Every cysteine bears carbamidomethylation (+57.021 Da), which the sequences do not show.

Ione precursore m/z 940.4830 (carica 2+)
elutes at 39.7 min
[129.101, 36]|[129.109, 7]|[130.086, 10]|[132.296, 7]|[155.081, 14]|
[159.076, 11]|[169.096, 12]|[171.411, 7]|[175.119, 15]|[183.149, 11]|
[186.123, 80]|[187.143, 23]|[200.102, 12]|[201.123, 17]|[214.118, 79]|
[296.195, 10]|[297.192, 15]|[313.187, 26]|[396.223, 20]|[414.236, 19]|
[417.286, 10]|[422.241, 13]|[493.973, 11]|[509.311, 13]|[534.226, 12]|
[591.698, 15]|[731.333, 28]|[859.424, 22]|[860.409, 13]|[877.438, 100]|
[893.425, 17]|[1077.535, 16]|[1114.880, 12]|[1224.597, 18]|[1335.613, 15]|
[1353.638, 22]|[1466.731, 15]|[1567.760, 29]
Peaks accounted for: 422.241 y3 | 877.438 y7 | 1224.597 y10 | 1353.638 y11 | 1466.731 y12 | 1567.760 y13 | 214.118 b2 | 313.187 b3 | 414.236 b4 | 129.101 y1-H2O | 130.086 y1-NH3 | 859.424 y7-H2O | 860.409 y7-NH3 | 1335.613 y11-H2O | 396.223 b4-H2O | 509.311 b5-H2O | 186.123 a2 | 201.123 VT internal | 731.333 PKDDFQ internal
Hits:
  NVVTLEM(+15.99)SIPKDDFQK [90%]
Modifications: oxidation on M7
Molecular formula: C82H134N20O28S
Explained intensity: 71%
Backbone bonds with an ion: 7 of 15
Protein: Trigger factor (tig, E6MEG9)
Location: 11-26
Species: Pseudoramibacter alactolyticus
Order not shown by the fragments: N1-V2, M7-I9, P10-D13, F14-K16

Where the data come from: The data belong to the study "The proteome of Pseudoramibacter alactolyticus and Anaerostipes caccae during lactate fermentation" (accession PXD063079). Species listed for the study: Anaerostipes caccae and Pseudoramibacter alactolyticus. Conditions of this sample: material: cells; time: mid-exponential phase. Protease used: trypsin. Precursors were fragmented using HCD; instrument: Q Exactive.